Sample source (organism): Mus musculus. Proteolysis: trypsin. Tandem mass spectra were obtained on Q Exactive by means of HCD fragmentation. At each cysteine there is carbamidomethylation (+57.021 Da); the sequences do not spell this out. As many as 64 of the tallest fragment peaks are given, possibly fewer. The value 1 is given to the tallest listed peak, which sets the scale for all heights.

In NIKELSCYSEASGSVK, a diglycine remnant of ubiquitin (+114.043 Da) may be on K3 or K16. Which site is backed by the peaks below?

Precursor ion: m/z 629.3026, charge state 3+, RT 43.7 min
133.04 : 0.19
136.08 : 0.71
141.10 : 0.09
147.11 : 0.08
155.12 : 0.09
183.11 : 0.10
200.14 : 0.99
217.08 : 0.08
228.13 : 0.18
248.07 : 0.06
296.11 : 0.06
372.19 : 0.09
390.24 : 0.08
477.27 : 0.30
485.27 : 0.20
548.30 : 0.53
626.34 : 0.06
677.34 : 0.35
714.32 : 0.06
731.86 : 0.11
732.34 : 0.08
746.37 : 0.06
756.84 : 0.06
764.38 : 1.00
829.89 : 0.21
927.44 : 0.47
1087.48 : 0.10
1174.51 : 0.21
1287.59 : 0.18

The modification sits at K3, so the peptide is NIK(gg)ELSCYSEASGSVK. On the basis of y6 at 548.30, y8 at 764.38 and y9 at 927.44, the site that fits is K3, not K16.

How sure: confident, 99%
Peak annotations:
m/z 133.04: immonium C(cam)
m/z 136.08: immonium Y
m/z 147.11: y1
m/z 200.14: a2
m/z 217.08: int. SE
m/z 228.13: b2
m/z 248.07: int. SC
m/z 372.19: int. K(gg)E
m/z 390.24: y4
m/z 477.27: y5
m/z 485.27: int. IK(gg)E
m/z 548.30: y6
m/z 677.34: y7
m/z 746.37: y8-H2O
m/z 764.38: y8
m/z 829.89: y14^2+
m/z 927.44: y9
m/z 1087.48: y10
m/z 1174.51: y11
m/z 1287.59: y12